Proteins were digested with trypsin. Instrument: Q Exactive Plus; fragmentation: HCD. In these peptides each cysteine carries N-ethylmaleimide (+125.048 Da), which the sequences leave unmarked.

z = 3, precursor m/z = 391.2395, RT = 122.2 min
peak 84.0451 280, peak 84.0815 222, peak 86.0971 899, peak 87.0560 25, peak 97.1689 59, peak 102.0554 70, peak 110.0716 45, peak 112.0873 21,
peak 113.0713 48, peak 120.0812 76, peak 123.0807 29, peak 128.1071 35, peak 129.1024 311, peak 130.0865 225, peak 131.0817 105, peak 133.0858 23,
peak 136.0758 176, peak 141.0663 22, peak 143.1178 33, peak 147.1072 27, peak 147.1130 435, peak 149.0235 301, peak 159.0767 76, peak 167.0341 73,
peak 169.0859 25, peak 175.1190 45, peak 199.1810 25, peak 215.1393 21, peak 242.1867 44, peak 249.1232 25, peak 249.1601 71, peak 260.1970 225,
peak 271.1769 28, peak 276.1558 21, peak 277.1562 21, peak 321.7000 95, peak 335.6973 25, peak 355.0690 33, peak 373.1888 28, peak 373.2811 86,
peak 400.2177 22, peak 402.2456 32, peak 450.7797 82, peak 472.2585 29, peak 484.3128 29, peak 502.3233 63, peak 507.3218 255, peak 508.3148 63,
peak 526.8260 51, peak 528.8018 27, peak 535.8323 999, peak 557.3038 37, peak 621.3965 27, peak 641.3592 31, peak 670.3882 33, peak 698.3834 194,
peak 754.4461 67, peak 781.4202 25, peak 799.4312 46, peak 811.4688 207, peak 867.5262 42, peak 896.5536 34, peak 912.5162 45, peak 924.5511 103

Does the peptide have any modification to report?
The answer is no.

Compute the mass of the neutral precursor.
M = (m/z − 1.00728) × 3 = 1170.697 Da.

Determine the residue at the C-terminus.
K, lysine.

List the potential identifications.
TGLRELEILK
Reliability: very strong

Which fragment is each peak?
mz,ion
147.1130,y1
260.1970,y2
373.2811,y3
502.3233,y4
450.7797,y7^2
507.3218,y8^2
535.8323,y9^2
159.0767,b2
557.3038,b5
670.3882,b6
335.6973,b6^2
799.4312,b7
400.2177,b7^2
912.5162,b8
129.1024,y1-H2O
130.0865,y1-NH3
242.1867,y2-H2O
484.3128,y4-H2O
526.8260,y9-H2O^2
141.0663,b2-H2O
781.4202,b7-H2O
131.0817,a2
84.0451,E-H2O immonium
84.0815,K-NH3 immonium
86.0971,L/I immonium
102.0554,E immonium
112.0873,R-NH3 immonium